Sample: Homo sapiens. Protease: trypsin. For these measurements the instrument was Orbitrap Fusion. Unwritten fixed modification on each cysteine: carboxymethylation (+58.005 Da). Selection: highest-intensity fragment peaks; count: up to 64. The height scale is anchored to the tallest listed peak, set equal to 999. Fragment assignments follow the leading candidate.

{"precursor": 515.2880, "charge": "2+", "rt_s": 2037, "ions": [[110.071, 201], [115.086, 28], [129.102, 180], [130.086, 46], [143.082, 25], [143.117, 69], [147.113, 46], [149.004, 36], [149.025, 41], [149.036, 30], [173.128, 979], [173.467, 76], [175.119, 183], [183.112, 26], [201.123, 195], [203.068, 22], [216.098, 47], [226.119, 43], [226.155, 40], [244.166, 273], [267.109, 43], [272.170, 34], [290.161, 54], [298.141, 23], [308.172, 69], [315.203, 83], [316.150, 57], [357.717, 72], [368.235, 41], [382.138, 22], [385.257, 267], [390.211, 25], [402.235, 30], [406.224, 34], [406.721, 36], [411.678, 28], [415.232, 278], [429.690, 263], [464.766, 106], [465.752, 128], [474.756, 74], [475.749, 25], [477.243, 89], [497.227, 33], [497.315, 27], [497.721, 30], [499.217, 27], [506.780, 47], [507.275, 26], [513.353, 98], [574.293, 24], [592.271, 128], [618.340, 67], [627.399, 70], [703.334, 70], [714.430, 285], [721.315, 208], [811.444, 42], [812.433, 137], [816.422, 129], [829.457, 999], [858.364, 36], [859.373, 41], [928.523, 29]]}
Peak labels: 173.128 is a2, 175.119 is y1, 183.112 is b2-H2O, 201.123 is b2, 203.068 is int DS, 226.155 is int KP, 298.141 is b3-H2O, 316.150 is b3, 357.717 is y6(2+), 368.235 is y3-NH3, 385.257 is y3, 406.224 is y7-H2O(2+), 406.721 is y7-NH3(2+), 415.232 is y7(2+), 464.766 is y8(2+), 499.217 is b5-H2O, 506.780 is prec-NH3(2+), 513.353 is y4, 627.399 is y5, 714.430 is y6, 811.444 is y7-H2O, 812.433 is y7-NH3, 829.457 is y7, 928.523 is y8
Rank 1: TVDSNKPIR - 99%
Modifications: none
Molecular formula: C43H76N14O15
Monoisotopic mass: 1028.5615 Da
Intensity explained: 58%
Bond coverage: 7 of 8
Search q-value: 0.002
Protein's organism: Homo sapiens
Peptide ends: one end was not made by the enzyme
Residues the ladder does not order: P7-I8